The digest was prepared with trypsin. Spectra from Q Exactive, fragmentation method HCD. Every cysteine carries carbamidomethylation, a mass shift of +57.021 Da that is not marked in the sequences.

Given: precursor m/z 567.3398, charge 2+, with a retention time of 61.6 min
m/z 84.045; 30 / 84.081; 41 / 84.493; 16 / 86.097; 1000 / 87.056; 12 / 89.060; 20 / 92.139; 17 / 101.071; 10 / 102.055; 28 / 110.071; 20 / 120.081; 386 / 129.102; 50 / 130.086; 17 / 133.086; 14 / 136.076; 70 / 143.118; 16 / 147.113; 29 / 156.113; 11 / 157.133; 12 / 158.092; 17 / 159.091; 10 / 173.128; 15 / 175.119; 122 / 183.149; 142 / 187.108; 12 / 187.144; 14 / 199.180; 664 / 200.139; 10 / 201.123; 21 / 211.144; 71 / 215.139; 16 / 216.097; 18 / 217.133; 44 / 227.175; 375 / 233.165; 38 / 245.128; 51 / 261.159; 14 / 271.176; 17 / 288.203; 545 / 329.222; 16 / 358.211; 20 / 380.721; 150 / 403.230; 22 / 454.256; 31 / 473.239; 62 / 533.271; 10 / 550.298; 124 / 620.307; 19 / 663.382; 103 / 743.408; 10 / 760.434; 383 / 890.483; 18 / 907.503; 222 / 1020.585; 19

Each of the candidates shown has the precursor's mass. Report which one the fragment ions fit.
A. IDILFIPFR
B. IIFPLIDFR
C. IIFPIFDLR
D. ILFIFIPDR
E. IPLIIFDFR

Answer: C, IIFPIFDLR. Count the b and y ions that match: 2 for A, 9 for B, 11 for C, 7 for D and 3 for E.

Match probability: 0.99
Fragment annotation:
y(1)	175.119
y(2)	288.203
y(3)	403.230
y(4)	550.298
y(5)	663.382
y(6)	760.434
y(6)²⁺	380.721
y(7)	907.503
y(7)²⁺	454.256
y(8)	1020.585
b(2)	227.175
y(1)-NH3	158.092
y(2)-NH3	271.176
y(4)-NH3	533.271
y(6)-NH3	743.408
y(7)-NH3	890.483
a(2)	199.180
PI-CO internal	183.149
PI internal	211.144
FP-CO internal	217.133
IF-CO internal	233.165
FP internal	245.128
IF internal	261.159
IFP internal	358.211
PIFD internal	473.239
Imm-L/I	86.097
Imm-F	120.081